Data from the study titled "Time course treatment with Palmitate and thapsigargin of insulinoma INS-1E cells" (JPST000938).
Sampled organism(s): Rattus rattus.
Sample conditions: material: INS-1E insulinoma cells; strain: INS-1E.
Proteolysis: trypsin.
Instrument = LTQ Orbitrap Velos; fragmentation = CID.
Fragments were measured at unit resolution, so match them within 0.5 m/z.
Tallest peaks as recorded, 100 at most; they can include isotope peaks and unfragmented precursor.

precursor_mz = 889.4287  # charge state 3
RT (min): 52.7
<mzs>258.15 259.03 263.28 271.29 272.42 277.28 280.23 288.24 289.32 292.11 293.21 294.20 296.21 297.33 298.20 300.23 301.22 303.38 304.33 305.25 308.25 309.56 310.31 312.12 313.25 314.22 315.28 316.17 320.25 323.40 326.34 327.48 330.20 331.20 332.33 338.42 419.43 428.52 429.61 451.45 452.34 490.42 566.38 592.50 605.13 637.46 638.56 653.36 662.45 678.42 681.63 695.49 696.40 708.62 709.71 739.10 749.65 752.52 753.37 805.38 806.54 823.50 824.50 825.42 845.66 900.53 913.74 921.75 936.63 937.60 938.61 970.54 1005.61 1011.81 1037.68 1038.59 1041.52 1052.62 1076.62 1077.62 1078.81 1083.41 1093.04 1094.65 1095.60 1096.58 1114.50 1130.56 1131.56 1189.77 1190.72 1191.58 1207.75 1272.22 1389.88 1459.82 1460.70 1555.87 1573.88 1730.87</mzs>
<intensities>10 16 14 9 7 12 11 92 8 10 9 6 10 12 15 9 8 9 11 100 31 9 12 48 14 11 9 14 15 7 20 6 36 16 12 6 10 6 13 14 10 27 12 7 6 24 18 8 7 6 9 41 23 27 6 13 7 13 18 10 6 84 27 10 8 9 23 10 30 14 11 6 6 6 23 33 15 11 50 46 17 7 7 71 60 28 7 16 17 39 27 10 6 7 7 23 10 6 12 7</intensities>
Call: (+304.21)-NAFAC(+57.02)FDEEAIGTIQEDYLR - 0.99
Share of listed intensity explained: 42%; Backbone bonds with an ion: 14 of 19; Stretches of unproven order: C5-D7, E8-A10, L19-R20
What each peak is: y2 = 288.24; y6 = 823.50; y9 = 1094.65; y9 13C = 1095.60; y9-H2O = 1076.62; y5 = 695.49; y7 = 936.63; b4 = 708.62; b2 = 490.42; y6 13C = 824.50; b3 = 637.46; b14-H2O++ = 913.74; y5 13C = 696.40; b10 = 1459.82; y8 = 1037.68; b7 = 1130.56; y7 13C = 937.60; y3 = 451.45; y4 = 566.38; b1 = 419.43; b10 13C = 1460.70; y2-NH3 = 271.29; y12-H2O = 1389.88; b13 = 1730.87; y5-NH3 = 678.42; b11-NH3 = 1555.87; y10 = 1207.75; b4 13C = 709.71